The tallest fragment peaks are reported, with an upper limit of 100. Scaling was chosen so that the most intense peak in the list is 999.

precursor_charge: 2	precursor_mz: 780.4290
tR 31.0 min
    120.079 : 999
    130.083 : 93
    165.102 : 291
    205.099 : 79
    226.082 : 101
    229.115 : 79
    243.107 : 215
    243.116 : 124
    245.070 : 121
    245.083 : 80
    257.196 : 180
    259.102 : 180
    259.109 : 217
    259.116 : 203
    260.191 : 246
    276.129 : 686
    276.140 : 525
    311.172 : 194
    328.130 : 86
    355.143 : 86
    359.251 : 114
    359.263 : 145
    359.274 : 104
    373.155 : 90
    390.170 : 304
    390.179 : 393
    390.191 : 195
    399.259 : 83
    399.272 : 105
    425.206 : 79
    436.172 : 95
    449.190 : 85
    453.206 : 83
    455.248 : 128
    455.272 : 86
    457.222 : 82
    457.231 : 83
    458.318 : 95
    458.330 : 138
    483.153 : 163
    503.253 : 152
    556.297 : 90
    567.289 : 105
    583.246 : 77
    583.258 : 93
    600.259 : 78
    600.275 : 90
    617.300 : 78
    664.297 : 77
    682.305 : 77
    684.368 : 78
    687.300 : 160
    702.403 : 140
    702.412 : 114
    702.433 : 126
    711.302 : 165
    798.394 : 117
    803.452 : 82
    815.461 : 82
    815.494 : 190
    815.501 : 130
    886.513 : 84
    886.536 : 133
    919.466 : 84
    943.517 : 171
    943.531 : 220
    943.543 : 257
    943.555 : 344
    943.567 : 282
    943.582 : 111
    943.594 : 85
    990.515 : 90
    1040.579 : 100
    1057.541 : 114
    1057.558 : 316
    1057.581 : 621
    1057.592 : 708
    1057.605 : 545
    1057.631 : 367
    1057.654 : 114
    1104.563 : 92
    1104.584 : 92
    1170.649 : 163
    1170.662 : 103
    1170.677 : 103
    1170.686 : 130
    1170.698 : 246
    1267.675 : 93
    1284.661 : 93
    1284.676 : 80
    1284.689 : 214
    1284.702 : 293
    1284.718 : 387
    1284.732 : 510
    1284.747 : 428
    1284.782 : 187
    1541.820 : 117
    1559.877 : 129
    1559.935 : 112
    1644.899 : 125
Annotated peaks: immonium F = 120.079, y10 = 1057.592, b2 = 276.129, b3 = 390.179, y12 = 1284.718, y9 = 943.543, y2 = 260.191, b2-NH3 = 259.109, internal-NGA = 243.107, y7 = 815.494, b4 = 503.253, y3 = 359.263, y6 = 702.403, y4 = 458.330, y11 = 1170.677, y10-NH3 = 1040.579, y1-NH3 = 130.083, y12-NH3 = 1267.675, b3-NH3 = 373.155, b5-NH3 = 600.275, y8 = 886.513, internal-LDEV = 457.231, y6-H2O = 684.368, b5 = 617.300
Possible sequences: {"FQNLNGALDEVVLK": "near certain"}
Calculated mass: 1558.8355 Da; Precursor mass error: +5.1 ppm; Backbone bonds with an ion: 10 of 13; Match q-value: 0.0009; Source protein: Multifunctional procollagen lysine hydroxylase and glycosyltransferase LH3 (PLOD3, O60568); Location: 219-232; Protein's organism: Homo sapiens; Measured neutral mass: 1558.843 Da; Order not fixed by the main ion series: F1-Q2, D9-E10, L13-K14

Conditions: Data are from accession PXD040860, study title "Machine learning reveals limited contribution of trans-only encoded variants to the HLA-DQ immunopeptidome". The sample is from Homo sapiens. The sample: run type: fraction series; strain: IHW09063; material: HLA-homozygous B lymphoblastoid cells; medium: RPMI with 15% fetal bovine serum and sodium pyruvate; extract: HLA-DQ-bound peptides (SPVL3 antibody affinity eluate); fraction: RP-HPLC fraction 23. No protease step here; the peptides were measured undigested. Acquired on TripleTOF 5600.